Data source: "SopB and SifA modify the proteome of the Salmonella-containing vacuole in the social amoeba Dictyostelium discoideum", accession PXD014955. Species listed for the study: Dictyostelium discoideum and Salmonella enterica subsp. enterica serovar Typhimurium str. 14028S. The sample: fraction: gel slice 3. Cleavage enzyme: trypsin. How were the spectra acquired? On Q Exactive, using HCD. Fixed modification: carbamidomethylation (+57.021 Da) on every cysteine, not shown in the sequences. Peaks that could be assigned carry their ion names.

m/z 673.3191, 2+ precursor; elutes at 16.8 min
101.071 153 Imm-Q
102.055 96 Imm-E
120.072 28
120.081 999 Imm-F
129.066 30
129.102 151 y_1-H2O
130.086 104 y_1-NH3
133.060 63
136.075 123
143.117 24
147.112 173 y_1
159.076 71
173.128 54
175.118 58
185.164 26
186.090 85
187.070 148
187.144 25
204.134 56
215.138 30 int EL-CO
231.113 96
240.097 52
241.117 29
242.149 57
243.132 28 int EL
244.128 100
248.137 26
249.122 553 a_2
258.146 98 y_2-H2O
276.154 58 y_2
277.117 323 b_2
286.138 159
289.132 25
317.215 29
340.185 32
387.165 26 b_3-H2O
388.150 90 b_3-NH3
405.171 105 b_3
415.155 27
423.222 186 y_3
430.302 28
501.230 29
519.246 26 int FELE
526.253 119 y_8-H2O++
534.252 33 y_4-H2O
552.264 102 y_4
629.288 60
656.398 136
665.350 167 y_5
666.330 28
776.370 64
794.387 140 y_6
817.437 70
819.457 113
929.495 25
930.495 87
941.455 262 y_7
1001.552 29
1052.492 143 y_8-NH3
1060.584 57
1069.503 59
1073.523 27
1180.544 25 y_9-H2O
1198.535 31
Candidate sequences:
- FEQFELEFEK (confident)
Mass error: -0.1 ppm | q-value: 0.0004 | Source protein: Uncharacterized protein (DDB_G0280801, Q54UV0) | Taxon: Dictyostelium discoideum | Observed mass: 1344.624 Da